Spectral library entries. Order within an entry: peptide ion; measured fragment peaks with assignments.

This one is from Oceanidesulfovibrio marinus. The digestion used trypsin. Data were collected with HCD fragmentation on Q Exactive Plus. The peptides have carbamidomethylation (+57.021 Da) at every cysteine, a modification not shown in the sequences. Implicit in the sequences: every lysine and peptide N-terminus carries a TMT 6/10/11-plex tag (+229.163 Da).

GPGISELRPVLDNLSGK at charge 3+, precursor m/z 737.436
110.072 = 24
114.118 = 23
114.173 = 25
114.178 = 22
115.086 = 29
136.076 = 61
169.133 = 53 = int. PV-CO
175.119 = 28
175.156 = 24
176.159 = 38
184.353 = 89
184.363 = 75
184.436 = 94
184.447 = 84
184.520 = 49
184.530 = 43
184.604 = 21
188.159 = 30
197.128 = 42 = int. PV
220.176 = 45
220.187 = 69
220.198 = 23
230.170 = 467 = whole tag
248.180 = 41
253.166 = 44
259.196 = 35 = a(1)
287.191 = 262 = b(1)
301.672 = 22
315.258 = 31
343.253 = 109
376.275 = 91 = y(1)
425.239 = 33 = int. PVLD
430.285 = 190
433.297 = 130 = y(2)
441.266 = 28 = b(3)
489.358 = 22
506.311 = 47
520.309 = 219 = b(8)++
526.354 = 30 = a(4)
527.337 = 24
554.350 = 102 = b(4)
560.320 = 41 = b(9)-NH3++
586.345 = 40 = y(9)++
590.329 = 23
604.377 = 28
624.388 = 29
629.873 = 22
630.371 = 36
630.874 = 63
633.412 = 67 = y(4)
641.381 = 48 = b(5)
650.360 = 30
674.909 = 39 = b(11)++
680.408 = 27
680.910 = 39
683.919 = 26
694.421 = 42
696.431 = 28
709.410 = 23
709.480 = 343
714.076 = 22
716.438 = 24
718.416 = 40
719.394 = 29
720.434 = 23
720.940 = 670 = y(11)++
723.421 = 63 = b(12)-H2O++
727.760 = 27
728.093 = 41
730.427 = 29 = y(5)-NH3
731.434 = 126 = prec-H2O+++
731.922 = 36
732.424 = 1000 = b(12)++
742.434 = 54 = a(6)
747.455 = 590 = y(5)
752.411 = 27 = b(6)-H2O
764.459 = 67
770.423 = 365 = b(6)
789.446 = 79 = b(13)++
828.980 = 56 = y(13)++
845.986 = 32 = b(14)++
861.429 = 26
862.485 = 67 = y(6)
869.482 = 61
883.509 = 34 = b(7)
889.502 = 36 = b(15)++
927.018 = 42
962.558 = 140 = y(16)++
975.566 = 34 = y(7)
991.067 = 162
1018.075 = 48
1018.577 = 102
1022.578 = 89 = b(8)-NH3
1026.585 = 274
1027.086 = 810
1040.492 = 25
1068.520 = 25
1171.687 = 160 = y(9)
1306.713 = 24
1896.037 = 24
Estimated confidence: near certain, 99%

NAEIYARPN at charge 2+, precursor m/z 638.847
110.071 = 14
112.087 = 33 = immonium R-NH3
115.087 = 36
136.075 = 76 = immonium Y
158.092 = 23
159.595 = 14
167.055 = 20
175.119 = 140
175.156 = 31
188.159 = 22
211.119 = 14
213.087 = 24 = y(2)-NH3
220.827 = 65
230.113 = 195 = y(2)
230.125 = 14
230.170 = 265 = whole tag
247.196 = 15
248.181 = 56
274.187 = 94
316.218 = 17 = a(1)
331.217 = 36
336.199 = 17
344.213 = 71 = b(1)
366.240 = 14
369.188 = 18 = y(3)-NH3
374.181 = 19
376.275 = 68
387.255 = 20 = a(2)
393.234 = 22
394.237 = 25
395.239 = 27
415.249 = 41 = b(2)
449.228 = 16
457.249 = 14 = y(4)
458.236 = 23 = y(8)-H2O++
460.263 = 21
483.284 = 14
496.287 = 19
503.301 = 15
504.335 = 21
508.260 = 16
510.295 = 45
516.297 = 19 = a(3)
522.275 = 28
523.278 = 59
524.288 = 333 = b(7)++
525.283 = 19
534.970 = 16
539.340 = 24
544.292 = 99 = b(3)
572.818 = 29 = b(8)++
575.283 = 15
575.372 = 24
581.329 = 22
581.824 = 155
593.302 = 32
594.340 = 95
605.328 = 14
606.336 = 49
606.850 = 24
607.357 = 27
609.326 = 37
610.330 = 175
616.297 = 17
616.354 = 25
617.345 = 24
617.391 = 20
620.316 = 21 = y(5)
621.299 = 14
621.822 = 23
624.724 = 35
625.058 = 44
629.369 = 28
629.834 = 29 = prec-H2O++
630.333 = 1000 = prec-NH3++
633.381 = 28
652.423 = 18
657.377 = 79 = b(4)
657.849 = 15
659.347 = 14
660.349 = 16
687.422 = 19
688.428 = 19
716.371 = 15 = y(6)-NH3
733.399 = 36 = y(6)
820.441 = 63 = b(5)
862.441 = 19 = y(7)
891.474 = 28 = b(6)
908.506 = 18
916.453 = 15 = y(8)-NH3
933.481 = 37 = y(8)
945.515 = 23
1001.546 = 16
1002.552 = 41
1030.559 = 59 = b(7)-NH3
1047.527 = 23
1102.528 = 41
1118.609 = 77
1119.561 = 102
1122.569 = 47
Estimated confidence: near certain, 99%